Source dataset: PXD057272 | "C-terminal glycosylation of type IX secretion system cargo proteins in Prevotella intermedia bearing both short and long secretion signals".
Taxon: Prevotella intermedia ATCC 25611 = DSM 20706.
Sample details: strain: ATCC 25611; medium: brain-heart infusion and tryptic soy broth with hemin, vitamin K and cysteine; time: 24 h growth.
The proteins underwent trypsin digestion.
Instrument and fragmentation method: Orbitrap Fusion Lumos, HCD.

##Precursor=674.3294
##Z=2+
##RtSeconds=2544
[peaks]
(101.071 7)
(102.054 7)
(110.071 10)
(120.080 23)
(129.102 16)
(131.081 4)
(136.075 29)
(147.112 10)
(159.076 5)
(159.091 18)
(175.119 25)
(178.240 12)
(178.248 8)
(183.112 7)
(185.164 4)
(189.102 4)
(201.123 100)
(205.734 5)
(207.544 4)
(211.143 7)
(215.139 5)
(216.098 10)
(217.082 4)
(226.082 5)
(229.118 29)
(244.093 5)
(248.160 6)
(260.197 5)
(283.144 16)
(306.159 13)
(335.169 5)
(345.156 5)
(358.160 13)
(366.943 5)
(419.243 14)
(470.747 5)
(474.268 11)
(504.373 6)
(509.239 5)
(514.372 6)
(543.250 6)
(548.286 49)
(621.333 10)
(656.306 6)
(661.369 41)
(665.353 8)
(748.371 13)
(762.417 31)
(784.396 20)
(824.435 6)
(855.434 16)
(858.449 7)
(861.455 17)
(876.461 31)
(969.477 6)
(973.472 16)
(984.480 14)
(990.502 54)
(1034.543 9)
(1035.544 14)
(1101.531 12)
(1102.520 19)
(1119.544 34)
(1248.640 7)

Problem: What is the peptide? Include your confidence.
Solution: DLENNTIEIMR
Conf.: 0.99

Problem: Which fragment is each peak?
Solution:
  175.119 y1
  306.159 y2
  419.243 y3
  548.286 y4
  661.369 y5
  762.417 y6
  876.461 y7
  990.502 y8
  1119.544 y9
  229.118 b2
  358.160 b3
  858.449 y7-18
  973.472 y8-17
  1101.531 y9-18
  1102.520 y9-17
  201.123 a2
  215.139 internal TI
  216.098 internal NT
  226.082 internal EN-18
  244.093 internal EN
  102.054 immonium E

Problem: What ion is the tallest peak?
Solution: The signal at m/z 201.123 is annotated a2: the first 2 residues (DL), charge 1+, minus CO.